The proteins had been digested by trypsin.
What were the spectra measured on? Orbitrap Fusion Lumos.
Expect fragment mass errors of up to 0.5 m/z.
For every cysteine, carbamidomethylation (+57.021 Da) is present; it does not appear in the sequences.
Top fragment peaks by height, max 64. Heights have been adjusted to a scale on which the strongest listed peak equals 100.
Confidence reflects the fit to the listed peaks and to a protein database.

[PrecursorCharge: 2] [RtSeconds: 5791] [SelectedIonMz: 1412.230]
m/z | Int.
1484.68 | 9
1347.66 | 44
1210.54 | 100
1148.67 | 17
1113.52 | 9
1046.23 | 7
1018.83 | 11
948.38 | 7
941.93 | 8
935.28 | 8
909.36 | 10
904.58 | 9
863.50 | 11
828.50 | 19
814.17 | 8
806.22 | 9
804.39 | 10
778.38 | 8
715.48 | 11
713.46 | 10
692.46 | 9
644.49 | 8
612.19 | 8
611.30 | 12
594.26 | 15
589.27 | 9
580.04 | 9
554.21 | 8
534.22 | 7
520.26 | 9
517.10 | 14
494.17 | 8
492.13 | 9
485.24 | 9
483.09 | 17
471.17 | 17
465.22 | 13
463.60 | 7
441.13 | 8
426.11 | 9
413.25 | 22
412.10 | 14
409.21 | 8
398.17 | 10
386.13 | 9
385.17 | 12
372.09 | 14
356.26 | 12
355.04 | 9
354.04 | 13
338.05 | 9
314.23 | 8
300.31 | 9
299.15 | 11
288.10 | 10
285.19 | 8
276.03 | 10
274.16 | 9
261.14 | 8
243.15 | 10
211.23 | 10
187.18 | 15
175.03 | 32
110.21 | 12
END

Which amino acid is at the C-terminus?
That is arginine (R).

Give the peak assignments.
175.03 y1 +R
288.10 y2 +L
644.49 y6
715.48 y7 +A
828.50 y8 +L
1113.52 y11 +TAI
1210.54 y12 +P
1347.66 y13 +H
1484.68 y14 +H
778.38 y15++ +A
909.36 y17++ +DF
1148.67 y21++
187.18 b2 +GE
372.09 b4 +AN
941.93 b18++
413.25 y4-NH3
354.04 b4-H2O
611.30 b7-H2O
863.50 a9
412.10 b5-NH3 or y4-H2O
110.21 immonium H

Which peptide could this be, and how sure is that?
GEANGVTVYDDFAHHPTAILATLAALR, probability 0.98

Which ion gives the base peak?
The ion at m/z 1210.54 is y12, corresponding to the last 12 residues (PTAILATLAALR), charge 1+.

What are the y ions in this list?
y1, y2, y6, y7, y8, y11, y12, y13, y14, y15, y17 and y21.